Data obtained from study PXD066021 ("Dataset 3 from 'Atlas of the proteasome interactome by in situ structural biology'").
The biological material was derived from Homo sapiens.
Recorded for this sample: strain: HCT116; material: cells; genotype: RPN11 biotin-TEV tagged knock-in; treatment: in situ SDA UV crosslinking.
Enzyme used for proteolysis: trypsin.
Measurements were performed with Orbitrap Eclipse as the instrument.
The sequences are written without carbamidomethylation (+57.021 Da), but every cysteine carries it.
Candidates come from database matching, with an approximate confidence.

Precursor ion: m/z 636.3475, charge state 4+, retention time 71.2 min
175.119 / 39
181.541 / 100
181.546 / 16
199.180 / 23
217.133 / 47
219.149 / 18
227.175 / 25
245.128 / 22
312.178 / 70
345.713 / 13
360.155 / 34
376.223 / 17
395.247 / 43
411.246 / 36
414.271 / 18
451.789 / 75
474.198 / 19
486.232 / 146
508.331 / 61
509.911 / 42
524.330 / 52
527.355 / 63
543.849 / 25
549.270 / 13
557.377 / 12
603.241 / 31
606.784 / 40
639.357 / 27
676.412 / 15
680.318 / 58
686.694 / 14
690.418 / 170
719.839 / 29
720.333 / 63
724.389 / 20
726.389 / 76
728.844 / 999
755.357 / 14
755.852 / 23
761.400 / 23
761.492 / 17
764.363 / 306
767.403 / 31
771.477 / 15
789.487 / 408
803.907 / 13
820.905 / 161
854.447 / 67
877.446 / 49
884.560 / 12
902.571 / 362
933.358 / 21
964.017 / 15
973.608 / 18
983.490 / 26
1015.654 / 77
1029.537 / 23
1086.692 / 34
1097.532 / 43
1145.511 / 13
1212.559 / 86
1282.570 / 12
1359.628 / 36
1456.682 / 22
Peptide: KSVVLYVILAPFDNEQSDLVHR (very high)
Monoisotopic mass: 2541.3591 Da
Matched intensity: 92%
Bonds covered: 18 of 21
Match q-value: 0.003
Taxon: Homo sapiens
Neutral mass: 2541.361 Da
Order not shown by the fragments: K1-V4
Ions assigned: 175.119 [y1], 312.178 [y2], 411.246 [y3], 524.330 [y4], 639.357 [y5], 726.389 [y6], 854.447 [y7], 983.490 [y8], 1097.532 [y9], 549.270 [y9++], 1212.559 [y10], 606.784 [y10++], 1359.628 [y11], 680.318 [y11++], 1456.682 [y12], 728.844 [y12++], 486.232 [y12+++], 764.363 [y13++], 509.911 [y13+++], 820.905 [y14++], 877.446 [y15++], 414.271 [b4], 527.355 [b5], 690.418 [b6], 345.713 [b6++], 789.487 [b7], 395.247 [b7++], 902.571 [b8], 451.789 [b8++], 1015.654 [b9], 508.331 [b9++], 1086.692 [b10], 543.849 [b10++], 719.839 [y12-H2O++], 720.333 [y12-NH3++], 755.357 [y13-H2O++], 755.852 [y13-NH3++], 771.477 [b7-H2O], 884.560 [b8-H2O], 761.492 [a7], 199.180 [int(IL-CO)], 217.133 [int(PF-CO)], 227.175 [int(IL)], 245.128 [int(PF)], 360.155 [int(PFD)], 376.223 [int(VLY)], 474.198 [int(PFDN)], 603.241 [int(PFDNE)]